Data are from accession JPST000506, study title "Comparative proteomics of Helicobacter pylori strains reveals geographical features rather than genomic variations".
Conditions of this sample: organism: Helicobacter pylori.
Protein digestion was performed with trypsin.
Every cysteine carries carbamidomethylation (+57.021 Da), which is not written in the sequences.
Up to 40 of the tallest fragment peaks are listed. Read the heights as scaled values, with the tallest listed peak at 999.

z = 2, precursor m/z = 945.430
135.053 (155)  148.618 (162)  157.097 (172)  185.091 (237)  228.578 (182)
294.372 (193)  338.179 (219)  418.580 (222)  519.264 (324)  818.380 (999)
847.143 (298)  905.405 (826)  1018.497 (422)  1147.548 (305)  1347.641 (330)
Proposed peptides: {"SPEDNSIELSPSDSAWR": "fairly high"}
Elemental formula: C79H120N22O32
Calculated mass: 1888.8439 Da
Explained intensity: 72%
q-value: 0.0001
Measured neutral mass: 1888.845 Da
Fragment assignments: y7 818.380; y8 905.405; y9 1018.497; y12 1347.641; y4 519.264; y10 1147.548; b2 185.091; a2 157.097